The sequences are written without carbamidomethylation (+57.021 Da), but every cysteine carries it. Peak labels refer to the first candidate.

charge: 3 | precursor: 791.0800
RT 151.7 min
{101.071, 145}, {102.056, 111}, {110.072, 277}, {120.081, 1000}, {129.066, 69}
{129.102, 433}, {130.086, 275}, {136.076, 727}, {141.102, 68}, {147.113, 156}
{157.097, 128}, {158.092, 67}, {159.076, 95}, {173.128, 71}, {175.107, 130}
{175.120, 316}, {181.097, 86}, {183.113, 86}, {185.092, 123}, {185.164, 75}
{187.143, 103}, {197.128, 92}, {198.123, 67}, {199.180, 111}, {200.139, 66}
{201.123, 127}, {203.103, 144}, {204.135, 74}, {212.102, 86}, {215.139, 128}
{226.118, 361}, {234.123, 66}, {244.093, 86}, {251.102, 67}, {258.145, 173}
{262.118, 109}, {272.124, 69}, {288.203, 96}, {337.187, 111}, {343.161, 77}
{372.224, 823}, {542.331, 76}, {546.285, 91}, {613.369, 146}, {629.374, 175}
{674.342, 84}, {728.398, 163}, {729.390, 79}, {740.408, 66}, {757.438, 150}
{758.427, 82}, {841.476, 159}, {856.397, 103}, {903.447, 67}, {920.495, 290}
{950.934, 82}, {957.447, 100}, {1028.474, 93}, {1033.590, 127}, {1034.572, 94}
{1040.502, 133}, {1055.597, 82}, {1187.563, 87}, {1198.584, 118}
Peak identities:
101.071 → immonium Q
102.056 → immonium E
110.072 → immonium H
120.081 → immonium F
129.066 → int AG
129.102 → y1-18
130.086 → y1-17
147.113 → y1
159.076 → int SA
175.107 → a2
185.092 → b2-18
187.143 → int TL-28
197.128 → int TL-18
198.123 → int PQ-28
203.103 → b2
215.139 → int TL
226.118 → int PQ
234.123 → int NF-28
244.093 → int EN
258.145 → y2-17
262.118 → int NF
272.124 → b3-18
343.161 → b4-18
372.224 → y3
542.331 → y5
613.369 → y6
728.398 → y7
841.476 → y8
1040.502 → b10
1055.597 → y10
1187.563 → b11
Peptide: TTSAVIHSENFQTLLDAGLPQK at M+1
Confidence: likely
Other contenders: TTSAVIHSENFQ(+0.98)TLLDAGLPQK [long shot]
A deamidated peptide is hard to tell from a heavier isotope of the unmodified one.
Protein match: Heterogeneous nuclear ribonucleoprotein Q (SYNCRIP, O60506)
Organism: Homo sapiens

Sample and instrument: The sample was obtained from Homo sapiens. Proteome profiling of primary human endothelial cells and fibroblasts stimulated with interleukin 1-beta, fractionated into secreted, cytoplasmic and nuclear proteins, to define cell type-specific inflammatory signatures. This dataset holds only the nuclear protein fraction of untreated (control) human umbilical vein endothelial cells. Sample details: strain: primary human umbilical vein endothelial cells (HUVEC); material: cells; extract: nuclear protein fraction; treatment: untreated control; method: Q Exactive, data-dependent label-free. Fragmentation used: HCD.